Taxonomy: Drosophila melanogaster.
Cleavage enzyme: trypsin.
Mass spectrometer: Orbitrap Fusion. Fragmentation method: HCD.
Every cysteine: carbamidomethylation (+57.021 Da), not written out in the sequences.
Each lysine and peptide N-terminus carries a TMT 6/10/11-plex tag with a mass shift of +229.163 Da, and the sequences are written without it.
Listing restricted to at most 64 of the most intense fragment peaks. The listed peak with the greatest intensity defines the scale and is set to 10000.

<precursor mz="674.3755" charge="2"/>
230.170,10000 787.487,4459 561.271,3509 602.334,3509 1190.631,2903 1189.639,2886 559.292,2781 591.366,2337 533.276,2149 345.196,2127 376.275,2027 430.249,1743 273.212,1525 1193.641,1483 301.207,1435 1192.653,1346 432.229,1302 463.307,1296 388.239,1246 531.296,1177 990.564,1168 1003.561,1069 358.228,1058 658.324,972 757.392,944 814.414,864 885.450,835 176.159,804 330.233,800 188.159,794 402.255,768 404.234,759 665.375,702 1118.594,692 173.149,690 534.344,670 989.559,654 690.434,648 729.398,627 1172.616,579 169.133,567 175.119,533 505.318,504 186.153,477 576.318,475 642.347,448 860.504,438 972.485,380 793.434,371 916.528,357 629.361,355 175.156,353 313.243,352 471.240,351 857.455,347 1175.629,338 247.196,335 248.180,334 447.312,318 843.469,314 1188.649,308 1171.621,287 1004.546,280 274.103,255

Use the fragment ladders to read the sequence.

The precursor ion (m/z 674.3755, charge 2+) has a neutral mass of 1346.736 Da.

y fragments, read from the C-terminus, starting with one water and one proton (19.018):
y1 376.275: +357.257 = K(+229.16)
y2 463.307: +87.032 = S
y3 534.344: +71.037 = A
y4 591.366: +57.022 = G
y5 690.434: +99.068 = V
y6 787.487: +97.053 = P
y7 916.528: +129.041 = E
y8 1003.561: +87.033 = S
From the final y ion to the full peptide (MH+): 344.18 = D with the terminal +229.16

b ladder (N-terminus first), start = proton (1.007):
b1 345.196: +344.189 = D with the terminal +229.16
b2 432.229: +87.033 = S
b3 561.271: +129.042 = E
b4 658.324: +97.053 = P
b5 757.392: +99.068 = V
b6 814.414: +57.022 = G
b7 885.450: +71.036 = A
b8 972.485: +87.035 = S
Last b -> MH+ - H2O (whole peptide): 357.25 = K(+229.16)

The peptide matched here is DSEPVGASK; its mass is calculated as 1346.745 Da.

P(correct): 0.90
Explained peaks: 230.17 whole tag; 345.20 b1; 376.28 y1; 404.23 a2; 432.23 b2; 463.31 y2; 533.28 a3; 534.34 y3; 561.27 b3; 591.37 y4; 658.32 b4; 665.38 parent-H2O++; 690.43 y5; 729.40 a5; 757.39 b5; 787.49 y6; 814.41 b6; 857.46 a7; 885.45 b7; 916.53 y7; 972.49 b8; 1003.56 y8